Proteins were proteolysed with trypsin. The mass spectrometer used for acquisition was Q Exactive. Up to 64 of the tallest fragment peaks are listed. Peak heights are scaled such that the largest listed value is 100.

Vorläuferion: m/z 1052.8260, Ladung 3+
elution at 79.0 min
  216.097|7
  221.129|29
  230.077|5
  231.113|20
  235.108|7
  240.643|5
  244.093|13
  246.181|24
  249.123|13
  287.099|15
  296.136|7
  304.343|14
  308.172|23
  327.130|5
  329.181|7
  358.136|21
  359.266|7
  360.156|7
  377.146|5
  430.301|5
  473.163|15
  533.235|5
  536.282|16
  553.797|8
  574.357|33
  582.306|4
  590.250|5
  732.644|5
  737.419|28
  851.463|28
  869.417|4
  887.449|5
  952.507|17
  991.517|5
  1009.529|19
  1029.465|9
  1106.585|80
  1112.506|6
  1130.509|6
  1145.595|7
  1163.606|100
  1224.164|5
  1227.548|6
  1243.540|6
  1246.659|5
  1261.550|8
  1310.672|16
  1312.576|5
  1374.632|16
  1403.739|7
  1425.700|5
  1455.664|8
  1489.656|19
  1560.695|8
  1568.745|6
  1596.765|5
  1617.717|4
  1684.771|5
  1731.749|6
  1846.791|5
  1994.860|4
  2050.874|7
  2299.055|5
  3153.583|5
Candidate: FTENETLGHTMIDAGNDFGPGTNYGSALVK, probability 99%
Calculated mass: 3155.4506 Da; Error: +1.8 ppm; Explained intensity: 83%; Bonds covered: 20 of 29; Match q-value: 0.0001; Precursor neutral mass: 3155.456 Da
Peak assignments: 246.18 y2, 359.27 y3, 430.30 y4, 574.36 y6, 737.42 y7, 851.46 y8, 952.51 y9, 1009.53 y10, 1106.59 y11, 553.80 y11++, 1163.61 y12, 582.31 y12++, 1310.67 y13, 1425.70 y14, 1596.77 y16, 249.12 b2, 1029.47 b9, 1130.51 b10, 1261.55 b11, 1374.63 b12, 1489.66 b13, 1560.70 b14, 1617.72 b15, 1731.75 b16, 1846.79 b17, 2050.87 b19, 991.52 y10-H2O, 1145.60 y12-H2O, 231.11 b2-H2O, 360.16 b3-H2O, 1112.51 b10-H2O, 1243.54 b11-H2O, 221.13 a2, 216.10 internal TN, 230.08 internal ND, 244.09 internal EN, 287.10 internal GND, 296.14 internal GHT, 308.17 internal LGH, 329.18 internal GSAL, 358.14 internal DAGN, 377.15 internal NDF, 533.24 internal PGTNY